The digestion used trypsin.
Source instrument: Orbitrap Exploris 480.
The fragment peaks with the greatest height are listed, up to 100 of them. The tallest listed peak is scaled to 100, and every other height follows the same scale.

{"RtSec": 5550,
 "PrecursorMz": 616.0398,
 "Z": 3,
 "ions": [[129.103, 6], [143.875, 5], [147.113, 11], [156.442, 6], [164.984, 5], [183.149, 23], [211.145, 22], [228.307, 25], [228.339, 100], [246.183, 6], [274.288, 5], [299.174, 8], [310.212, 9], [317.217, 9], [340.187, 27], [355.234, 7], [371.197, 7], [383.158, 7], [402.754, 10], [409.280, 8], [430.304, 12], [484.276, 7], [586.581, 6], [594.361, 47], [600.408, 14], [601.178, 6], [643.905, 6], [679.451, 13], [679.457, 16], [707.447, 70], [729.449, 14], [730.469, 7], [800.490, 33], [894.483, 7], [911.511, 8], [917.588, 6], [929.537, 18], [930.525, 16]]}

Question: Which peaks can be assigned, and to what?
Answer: 147.113 = y1, 246.183 = y2, 317.217 = y3, 430.304 = y4, 600.408 = y6, 729.449 = y7, 800.490 = y8, 929.537 = y9, 211.145 = b2, 310.212 = b3, 409.280 = b4, 594.361 = b6, 707.447 = b7, 917.588 = b9, 129.103 = y1-H2O, 911.511 = y9-H2O, 183.149 = a2, 679.451 = a7, 299.174 = int QGI, 340.187 = int PLE, 355.234 = int AVLA

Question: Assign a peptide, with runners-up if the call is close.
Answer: LPVVQGIPLEAEAVLAVK
Certainty: 99%

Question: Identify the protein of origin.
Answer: Outer membrane protein assembly factor BamE (smpA, A0AAX2J703), residues 30 to 47.

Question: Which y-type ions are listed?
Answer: y1, y2, y3, y4, y6, y7, y8 and y9.

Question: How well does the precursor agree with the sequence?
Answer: By calculation the m/z is 616.0398, which means an error of 0.0 ppm.

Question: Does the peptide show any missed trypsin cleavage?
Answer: Missed cleavages: none.